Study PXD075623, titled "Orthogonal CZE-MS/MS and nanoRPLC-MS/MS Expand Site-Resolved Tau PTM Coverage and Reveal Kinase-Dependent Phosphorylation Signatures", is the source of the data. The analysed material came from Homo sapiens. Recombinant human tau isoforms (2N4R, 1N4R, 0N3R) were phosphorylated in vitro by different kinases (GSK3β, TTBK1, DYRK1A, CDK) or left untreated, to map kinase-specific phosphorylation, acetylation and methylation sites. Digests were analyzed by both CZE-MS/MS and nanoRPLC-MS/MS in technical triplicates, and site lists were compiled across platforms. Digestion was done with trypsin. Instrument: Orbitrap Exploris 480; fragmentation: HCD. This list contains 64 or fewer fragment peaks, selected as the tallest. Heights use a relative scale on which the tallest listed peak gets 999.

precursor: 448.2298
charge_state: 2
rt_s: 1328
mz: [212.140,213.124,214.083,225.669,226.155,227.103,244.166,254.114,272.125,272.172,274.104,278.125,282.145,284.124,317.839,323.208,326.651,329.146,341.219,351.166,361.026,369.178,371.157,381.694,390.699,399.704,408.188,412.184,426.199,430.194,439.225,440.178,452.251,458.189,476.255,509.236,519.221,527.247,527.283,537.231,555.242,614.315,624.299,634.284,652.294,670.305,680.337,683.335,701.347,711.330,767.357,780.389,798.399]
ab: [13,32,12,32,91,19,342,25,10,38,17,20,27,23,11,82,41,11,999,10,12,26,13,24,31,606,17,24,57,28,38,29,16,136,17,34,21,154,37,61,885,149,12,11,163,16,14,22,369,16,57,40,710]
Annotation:
y2 +PK 244.166
y3 +P 341.219
y5 +GE 527.283
y6 +S 614.315
y7 +S 701.347
y8 +P 798.399
y8²⁺ 399.704
b3 +PPS 282.145
b4 +S 369.178
b5 +G 426.199
b6 +E 555.242
b7 +P 652.294
y2-H2O 226.155
y3-H2O 323.208
y4-H2O 452.251
y7-H2O 683.335
y8-H2O 780.389
y8-H2O²⁺ 390.699
b4-H2O 351.166
b5-H2O 408.188
b6-H2O 537.231
b7-H2O 634.284
a6 527.247
a7 624.299
precursor-H2O²⁺ 439.225
internal EP 227.103
internal PSS-H2O 254.114
internal PSS 272.125
internal SGE 274.104
internal GEP 284.124
internal PSSG 329.146
internal SGEP 371.157
internal PSSGE 458.189
Top hit: PPSSGEPPK (prob. 0.99)
Matched intensity: 91%
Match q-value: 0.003
From protein: Microtubule-associated protein tau (MAPT, P10636)
Protein positions: 499-507